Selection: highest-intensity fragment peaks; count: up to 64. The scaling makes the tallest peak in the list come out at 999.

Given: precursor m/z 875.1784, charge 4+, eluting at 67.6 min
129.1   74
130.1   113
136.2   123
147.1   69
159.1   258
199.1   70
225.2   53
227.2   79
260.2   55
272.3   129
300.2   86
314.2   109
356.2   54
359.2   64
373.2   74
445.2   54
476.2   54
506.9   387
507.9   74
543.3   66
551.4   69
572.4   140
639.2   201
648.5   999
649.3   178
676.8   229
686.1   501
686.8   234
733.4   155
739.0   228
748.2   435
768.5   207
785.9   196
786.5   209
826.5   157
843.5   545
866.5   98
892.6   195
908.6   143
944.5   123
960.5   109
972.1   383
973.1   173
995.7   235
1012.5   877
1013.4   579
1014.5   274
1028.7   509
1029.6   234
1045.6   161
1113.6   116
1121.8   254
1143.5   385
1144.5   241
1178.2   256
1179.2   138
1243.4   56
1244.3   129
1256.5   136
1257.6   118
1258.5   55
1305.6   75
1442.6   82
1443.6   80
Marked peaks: 373.2 = y3, 543.3 = y5, 786.5 = y7, 1012.5 = y9, 506.9 = y9++, 1143.5 = y10, 572.4 = y10++, 1256.5 = y11, 1442.6 = y12, 225.2 = b2, 826.5 = b14++, 551.4 = b14+++, 972.1 = b16++, 648.5 = b16+++, 1028.7 = b17++, 686.1 = b17+++, 1121.8 = b18++, 748.2 = b18+++, 1178.2 = b19++, 785.9 = b19+++, 1243.4 = b20++, 356.2 = y3-NH3, 272.3 = y2 or y5++, 136.2 = imm. Y, 159.1 = imm. W, 1013.4 = y9 M+1, 1144.5 = y10 M+1, 1257.6 = y11 M+1, 1443.6 = y12 M+1
Putative IDs: {"HSEYNPSSTERLHLYQIWIMPEENGITPR": 0.90}
Modified residues: none
Theoretical neutral mass: 3496.6834 Da
Matched intensity: 60%
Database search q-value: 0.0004
Observed mass: 3496.684 Da

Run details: Cleaved with trypsin. Precursors were fragmented using HCD; instrument: Orbitrap Fusion. Fragment masses are of low resolution, good to about 0.5 m/z.